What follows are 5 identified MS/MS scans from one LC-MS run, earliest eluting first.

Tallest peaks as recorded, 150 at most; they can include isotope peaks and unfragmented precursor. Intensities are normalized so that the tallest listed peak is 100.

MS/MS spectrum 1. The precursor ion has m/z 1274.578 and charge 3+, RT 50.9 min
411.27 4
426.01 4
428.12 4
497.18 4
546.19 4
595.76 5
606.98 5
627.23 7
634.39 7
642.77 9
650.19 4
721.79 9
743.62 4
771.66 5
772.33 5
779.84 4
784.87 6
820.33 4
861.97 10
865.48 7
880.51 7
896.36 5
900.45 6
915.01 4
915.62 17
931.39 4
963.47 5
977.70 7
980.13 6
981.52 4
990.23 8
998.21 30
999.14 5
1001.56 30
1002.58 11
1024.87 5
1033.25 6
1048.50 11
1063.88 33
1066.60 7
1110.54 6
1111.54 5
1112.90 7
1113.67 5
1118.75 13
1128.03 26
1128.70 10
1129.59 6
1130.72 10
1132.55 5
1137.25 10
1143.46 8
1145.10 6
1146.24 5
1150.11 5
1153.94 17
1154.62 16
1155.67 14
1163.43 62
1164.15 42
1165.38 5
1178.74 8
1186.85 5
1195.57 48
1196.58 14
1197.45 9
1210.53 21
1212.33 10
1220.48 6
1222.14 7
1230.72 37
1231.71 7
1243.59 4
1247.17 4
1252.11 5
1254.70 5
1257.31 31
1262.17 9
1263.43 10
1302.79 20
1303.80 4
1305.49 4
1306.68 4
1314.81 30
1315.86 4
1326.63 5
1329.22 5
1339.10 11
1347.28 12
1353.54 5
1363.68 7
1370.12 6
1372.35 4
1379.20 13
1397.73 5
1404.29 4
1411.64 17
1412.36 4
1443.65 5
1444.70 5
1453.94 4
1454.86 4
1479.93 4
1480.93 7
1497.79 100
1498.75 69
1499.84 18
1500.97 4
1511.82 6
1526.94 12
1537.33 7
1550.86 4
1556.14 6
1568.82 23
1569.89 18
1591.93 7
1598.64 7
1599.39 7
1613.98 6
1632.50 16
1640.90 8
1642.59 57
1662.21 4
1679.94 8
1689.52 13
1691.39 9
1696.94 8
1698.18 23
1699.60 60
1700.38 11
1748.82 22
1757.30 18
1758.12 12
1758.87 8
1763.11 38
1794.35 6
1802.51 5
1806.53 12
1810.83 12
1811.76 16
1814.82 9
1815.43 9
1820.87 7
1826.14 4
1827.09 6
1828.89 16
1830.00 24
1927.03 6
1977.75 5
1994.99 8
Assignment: GHDDDSSSK[Label:13C(6)15N(2)]EEPAK[Label:13C(6)15N(2)]EEAPAEQAPVATQTEEVDENR[Label:13C(6)15N(4)]
Confidence: firm
Matched intensity: 38%
Backbone bonds with an ion: 17 of 34
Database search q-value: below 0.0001
Precursor neutral mass: 3820.712 Da
Fragment ions:
* 900.45 = y7
* 1001.56 = y8
* 1230.72 = y10
* 1497.79 = y13
* 1568.82 = y14
* 1696.94 = y15
* 1033.25 = y19++
* 1699.60 = y31++
* 1757.30 = y32++
* 627.23 = b6
* 1066.60 = b10
* 1195.57 = b11
* 1363.68 = b13
* 1828.89 = b17
* 915.01 = b17++
* 963.47 = b18++
* 1063.88 = b20++
* 1163.43 = b22++
* 1347.28 = b26++
* 1411.64 = b27++
* 1698.18 = b32++
* 411.27 = y3-NH3
* 1550.86 = y14-H2O
* 1048.50 = b10-H2O
* 1118.75 = b21-H2O++
* 1002.58 = y8 isotope
* 1196.58 = b11 isotope
* 1231.71 = y10 isotope
* 1498.75 = y13 isotope
* 1569.89 = y14 isotope

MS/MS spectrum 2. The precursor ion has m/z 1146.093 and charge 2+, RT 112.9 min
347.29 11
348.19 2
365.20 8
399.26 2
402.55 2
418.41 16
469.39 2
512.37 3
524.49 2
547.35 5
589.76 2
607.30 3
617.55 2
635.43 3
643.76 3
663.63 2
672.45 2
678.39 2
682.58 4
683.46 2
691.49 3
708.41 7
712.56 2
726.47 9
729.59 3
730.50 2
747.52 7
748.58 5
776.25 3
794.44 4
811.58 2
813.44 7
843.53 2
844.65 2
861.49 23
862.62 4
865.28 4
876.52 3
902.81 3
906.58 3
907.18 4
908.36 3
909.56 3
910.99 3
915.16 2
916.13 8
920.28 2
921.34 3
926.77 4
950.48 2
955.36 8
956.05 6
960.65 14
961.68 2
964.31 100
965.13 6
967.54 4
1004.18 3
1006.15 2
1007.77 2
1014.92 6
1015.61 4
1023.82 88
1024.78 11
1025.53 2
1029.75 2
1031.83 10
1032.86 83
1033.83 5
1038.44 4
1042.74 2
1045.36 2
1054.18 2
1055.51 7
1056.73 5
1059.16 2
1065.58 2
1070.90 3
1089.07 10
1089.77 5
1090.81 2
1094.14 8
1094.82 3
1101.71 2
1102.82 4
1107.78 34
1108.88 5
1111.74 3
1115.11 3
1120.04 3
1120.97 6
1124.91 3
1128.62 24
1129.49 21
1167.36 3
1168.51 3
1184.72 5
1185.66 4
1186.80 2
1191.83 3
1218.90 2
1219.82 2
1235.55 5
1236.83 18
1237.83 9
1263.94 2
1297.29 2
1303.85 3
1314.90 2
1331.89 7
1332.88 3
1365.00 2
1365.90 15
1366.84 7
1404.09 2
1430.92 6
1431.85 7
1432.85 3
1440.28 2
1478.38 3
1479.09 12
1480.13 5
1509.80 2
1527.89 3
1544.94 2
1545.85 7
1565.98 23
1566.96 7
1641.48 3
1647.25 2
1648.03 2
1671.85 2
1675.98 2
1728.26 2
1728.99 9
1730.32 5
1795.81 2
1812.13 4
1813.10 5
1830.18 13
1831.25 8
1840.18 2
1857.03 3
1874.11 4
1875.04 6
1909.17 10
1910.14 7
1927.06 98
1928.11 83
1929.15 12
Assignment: NIHPTYSLEEFVNSLEK[Label:13C(6)15N(2)]PR[Label:13C(6)15N(4)]
Confidence: firm
Matched intensity: 66%
Backbone bonds with an ion: 14 of 18
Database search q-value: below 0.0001
Precursor neutral mass: 2290.171 Da
Fragment ions:
* 418.41 = y3
* 747.52 = y6
* 861.49 = y7
* 960.65 = y8
* 1107.78 = y9
* 1236.83 = y10
* 1365.90 = y11
* 1479.09 = y12
* 1565.98 = y13
* 1728.99 = y14
* 1830.18 = y15
* 1927.06 = y16
* 964.31 = y16++
* 1032.86 = y17++
* 1089.07 = y18++
* 726.47 = b6
* 813.44 = b7
* 1184.72 = b10
* 1331.89 = b11
* 1430.92 = b12
* 1544.94 = b13
* 1874.11 = b16
* 729.59 = y6-H2O
* 1089.77 = y9-H2O
* 1219.82 = y10-NH3
* 1812.13 = y15-H2O
* 1909.17 = y16-H2O
* 955.36 = y16-H2O++
* 1023.82 = y17-H2O++
* 347.29 = b3-H2O
* 708.41 = b6-H2O
* 1527.89 = b13-NH3
* 1857.03 = b16-NH3
* 862.62 = y7 isotope
* 961.68 = y8 isotope
* 1108.88 = y9 isotope
* 1185.66 = b10 isotope
* 1237.83 = y10 isotope
* 1332.88 = b11 isotope
* 1366.84 = y11 isotope
* 1480.13 = y12 isotope
* 1566.96 = y13 isotope
* 1831.25 = y15 isotope
* 1928.11 = y16 isotope

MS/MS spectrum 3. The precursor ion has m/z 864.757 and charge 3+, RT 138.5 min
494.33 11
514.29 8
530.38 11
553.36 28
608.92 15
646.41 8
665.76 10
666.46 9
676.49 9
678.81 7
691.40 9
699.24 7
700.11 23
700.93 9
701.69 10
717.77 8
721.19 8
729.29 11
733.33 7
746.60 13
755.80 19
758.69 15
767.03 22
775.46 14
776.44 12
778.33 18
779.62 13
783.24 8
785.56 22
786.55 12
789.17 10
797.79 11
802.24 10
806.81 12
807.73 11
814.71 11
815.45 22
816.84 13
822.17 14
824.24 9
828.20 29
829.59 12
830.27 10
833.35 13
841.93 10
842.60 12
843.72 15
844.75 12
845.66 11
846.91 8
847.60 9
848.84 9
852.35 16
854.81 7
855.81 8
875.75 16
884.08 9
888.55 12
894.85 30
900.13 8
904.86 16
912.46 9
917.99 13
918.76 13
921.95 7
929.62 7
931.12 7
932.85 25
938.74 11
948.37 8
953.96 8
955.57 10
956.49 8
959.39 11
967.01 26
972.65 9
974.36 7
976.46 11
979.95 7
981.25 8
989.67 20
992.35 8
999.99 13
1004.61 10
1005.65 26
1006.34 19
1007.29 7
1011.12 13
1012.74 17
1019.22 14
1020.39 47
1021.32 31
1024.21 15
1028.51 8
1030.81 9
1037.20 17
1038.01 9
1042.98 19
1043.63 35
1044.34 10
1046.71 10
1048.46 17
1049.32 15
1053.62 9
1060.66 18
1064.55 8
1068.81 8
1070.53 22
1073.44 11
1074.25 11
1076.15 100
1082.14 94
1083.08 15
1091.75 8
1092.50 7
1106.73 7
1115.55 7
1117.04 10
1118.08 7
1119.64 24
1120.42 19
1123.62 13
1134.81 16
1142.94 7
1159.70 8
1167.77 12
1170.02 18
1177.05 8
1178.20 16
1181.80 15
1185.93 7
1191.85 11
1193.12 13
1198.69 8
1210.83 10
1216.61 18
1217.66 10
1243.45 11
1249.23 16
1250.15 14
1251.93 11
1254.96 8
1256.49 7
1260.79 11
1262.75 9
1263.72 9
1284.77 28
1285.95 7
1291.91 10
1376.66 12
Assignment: SMADNPIIFAMANPNPEIIPDDAK[Label:13C(6)15N(2)]
Confidence: firm
Matched intensity: 12%
Backbone bonds with an ion: 7 of 23
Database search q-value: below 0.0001
Precursor neutral mass: 2591.249 Da
Fragment ions:
* 553.36 = y5
* 666.46 = y6
* 1005.65 = y9
* 1119.64 = y10
* 1216.61 = y11
* 767.03 = y14++
* 1262.75 = b12
* 1376.66 = b13
* 1020.39 = b19++
* 1198.69 = y11-H2O
* 1043.63 = b10-NH3
* 1217.66 = y11 isotope

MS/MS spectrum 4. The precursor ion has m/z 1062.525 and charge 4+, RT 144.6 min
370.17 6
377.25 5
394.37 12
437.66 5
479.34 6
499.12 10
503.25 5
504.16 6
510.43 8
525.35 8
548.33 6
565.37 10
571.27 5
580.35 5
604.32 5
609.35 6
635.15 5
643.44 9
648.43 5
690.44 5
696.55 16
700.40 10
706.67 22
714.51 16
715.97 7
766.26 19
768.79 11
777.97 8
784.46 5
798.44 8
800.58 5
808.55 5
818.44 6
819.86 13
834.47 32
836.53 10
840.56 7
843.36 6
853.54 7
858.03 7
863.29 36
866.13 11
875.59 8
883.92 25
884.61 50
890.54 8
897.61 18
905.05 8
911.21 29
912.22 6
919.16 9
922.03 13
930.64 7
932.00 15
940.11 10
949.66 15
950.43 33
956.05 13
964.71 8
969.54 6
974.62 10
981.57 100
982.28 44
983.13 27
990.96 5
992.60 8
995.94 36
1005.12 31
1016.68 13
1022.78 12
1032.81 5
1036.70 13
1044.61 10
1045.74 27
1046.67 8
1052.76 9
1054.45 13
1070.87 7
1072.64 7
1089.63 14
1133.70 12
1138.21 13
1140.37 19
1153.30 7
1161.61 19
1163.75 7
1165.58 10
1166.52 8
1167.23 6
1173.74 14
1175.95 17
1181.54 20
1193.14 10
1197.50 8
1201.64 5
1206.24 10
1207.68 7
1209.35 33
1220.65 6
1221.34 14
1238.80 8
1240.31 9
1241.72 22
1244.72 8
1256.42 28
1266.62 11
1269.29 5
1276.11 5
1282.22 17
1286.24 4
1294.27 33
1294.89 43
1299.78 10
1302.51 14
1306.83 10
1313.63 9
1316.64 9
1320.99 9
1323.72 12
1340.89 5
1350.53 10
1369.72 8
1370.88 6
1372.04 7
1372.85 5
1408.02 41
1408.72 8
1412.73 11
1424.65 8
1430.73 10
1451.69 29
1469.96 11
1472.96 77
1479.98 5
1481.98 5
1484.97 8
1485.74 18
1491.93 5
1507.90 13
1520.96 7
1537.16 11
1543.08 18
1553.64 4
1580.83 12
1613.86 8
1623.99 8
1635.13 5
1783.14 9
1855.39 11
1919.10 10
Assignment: TTDVTGVVHLPEGTEMVMPGDNVEMTVELIAPIAIEDGTR[Label:13C(6)15N(4)]
Confidence: good
Matched intensity: 15%
Backbone bonds with an ion: 9 of 39
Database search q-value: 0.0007
Precursor neutral mass: 4246.071 Da
Fragment ions:
* 700.40 = y6
* 884.61 = y8
* 981.57 = y9
* 1052.76 = y10
* 1408.02 = y13
* 1175.95 = y22++
* 1306.83 = b13
* 834.47 = b16++
* 949.66 = b18++
* 1320.99 = b25++
* 964.71 = y9-NH3

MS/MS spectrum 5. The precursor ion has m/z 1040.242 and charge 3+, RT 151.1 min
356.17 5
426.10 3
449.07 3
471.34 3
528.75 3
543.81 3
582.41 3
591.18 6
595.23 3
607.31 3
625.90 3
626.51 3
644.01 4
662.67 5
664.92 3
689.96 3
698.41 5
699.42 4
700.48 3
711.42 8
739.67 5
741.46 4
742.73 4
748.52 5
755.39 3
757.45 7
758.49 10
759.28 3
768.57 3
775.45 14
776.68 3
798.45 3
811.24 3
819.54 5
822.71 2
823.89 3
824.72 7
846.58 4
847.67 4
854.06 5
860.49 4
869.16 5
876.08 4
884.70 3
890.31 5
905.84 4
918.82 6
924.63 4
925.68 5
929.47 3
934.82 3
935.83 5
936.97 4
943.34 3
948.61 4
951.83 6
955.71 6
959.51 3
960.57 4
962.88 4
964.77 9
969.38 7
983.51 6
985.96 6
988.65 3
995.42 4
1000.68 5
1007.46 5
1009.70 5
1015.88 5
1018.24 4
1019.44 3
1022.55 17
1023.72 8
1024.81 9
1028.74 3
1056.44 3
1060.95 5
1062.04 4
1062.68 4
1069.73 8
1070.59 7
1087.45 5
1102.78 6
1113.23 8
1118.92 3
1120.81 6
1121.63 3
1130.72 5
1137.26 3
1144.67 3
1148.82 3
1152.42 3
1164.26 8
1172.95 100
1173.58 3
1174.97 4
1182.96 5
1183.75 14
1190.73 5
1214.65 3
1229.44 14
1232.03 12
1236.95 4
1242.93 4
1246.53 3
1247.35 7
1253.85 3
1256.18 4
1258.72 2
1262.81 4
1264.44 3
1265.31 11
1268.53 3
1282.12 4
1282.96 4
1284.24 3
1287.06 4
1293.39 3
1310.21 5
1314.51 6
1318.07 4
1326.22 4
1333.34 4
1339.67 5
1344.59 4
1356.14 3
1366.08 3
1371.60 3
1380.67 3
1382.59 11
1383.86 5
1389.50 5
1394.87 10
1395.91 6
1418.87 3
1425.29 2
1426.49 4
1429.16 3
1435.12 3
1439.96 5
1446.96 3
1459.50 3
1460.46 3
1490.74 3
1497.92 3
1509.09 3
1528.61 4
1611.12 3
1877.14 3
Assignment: TYNIVALPGDGIGPEILNGSLSLLEIISNK[Label:13C(6)15N(2)]
Confidence: firm
Matched intensity: 22%
Backbone bonds with an ion: 8 of 29
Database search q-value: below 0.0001
Precursor neutral mass: 3117.704 Da
Fragment ions:
* 582.41 = y5
* 711.42 = y6
* 1024.81 = y9
* 1172.95 = y23++
* 1229.44 = y24++
* 775.45 = b7
* 1214.65 = b12
* 1497.92 = b15
* 1382.59 = b27++
* 758.49 = b7-NH3

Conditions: Organism(s): Staphylococcus aureus subsp. aureus str. Newman. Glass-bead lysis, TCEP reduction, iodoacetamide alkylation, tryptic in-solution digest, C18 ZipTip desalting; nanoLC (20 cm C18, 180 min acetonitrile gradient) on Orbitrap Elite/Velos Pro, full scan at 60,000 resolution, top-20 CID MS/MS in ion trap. Proteolysis: trypsin. MS/MS fragmentation: CID. Fragment masses are of low resolution, good to about 0.5 m/z.